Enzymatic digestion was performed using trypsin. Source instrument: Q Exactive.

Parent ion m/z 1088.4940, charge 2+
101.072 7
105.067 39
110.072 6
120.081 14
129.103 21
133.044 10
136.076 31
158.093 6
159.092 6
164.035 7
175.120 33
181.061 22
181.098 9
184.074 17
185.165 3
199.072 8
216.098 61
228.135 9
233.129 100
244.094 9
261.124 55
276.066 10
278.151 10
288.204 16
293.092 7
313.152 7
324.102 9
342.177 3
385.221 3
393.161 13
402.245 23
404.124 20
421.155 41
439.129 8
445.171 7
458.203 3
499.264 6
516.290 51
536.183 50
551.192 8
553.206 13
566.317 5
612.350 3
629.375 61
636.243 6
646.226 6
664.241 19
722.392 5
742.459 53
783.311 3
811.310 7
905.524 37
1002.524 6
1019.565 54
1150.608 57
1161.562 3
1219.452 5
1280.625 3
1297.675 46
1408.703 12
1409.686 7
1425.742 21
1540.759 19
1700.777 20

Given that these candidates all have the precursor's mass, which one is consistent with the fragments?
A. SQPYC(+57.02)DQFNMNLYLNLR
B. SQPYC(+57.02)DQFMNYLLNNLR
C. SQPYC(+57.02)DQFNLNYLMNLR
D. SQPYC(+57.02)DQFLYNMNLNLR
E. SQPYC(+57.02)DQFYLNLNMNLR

Which one? B, SQPYC(+57.02)DQFMNYLLNNLR. Matched fragment ions of the b and y series: 12 for A, 16 for B, 11 for C, 12 for D and 11 for E.

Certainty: 90%
Peak annotations:
imm(Q) 101.07
imm(F) 120.08
imm(C(cam)) 133.04
imm(Y) 136.08
y1-17 158.09
y1 175.12
b2-17 199.07
b2 216.10
internal LN 228.14
internal PY-28 233.13
internal DQ 244.09
internal PY 261.12
internal C(+57.02)D 276.07
y2 288.20
b3 313.15
internal YC(+57.02) 324.10
internal LNN 342.18
y3-17 385.22
internal FMN 393.16
y3 402.25
internal C(+57.02)DQ 404.12
internal PYC(+57.02) 421.16
internal YC(+57.02)D 439.13
b4-18 458.20
y4-17 499.26
y4 516.29
internal PYC(+57.02)D 536.18
internal C(+57.02)DQF 551.19
y5-17 612.35
y5 629.38
b5 636.24
internal PYC(+57.02)DQ 664.24
y6 742.46
internal PYC(+57.02)DQF 811.31
y7 905.52
y8 1019.57
y9 1150.61
y10 1297.68
y11-17 1408.70
y11 1425.74
y12 1540.76
y13 1700.78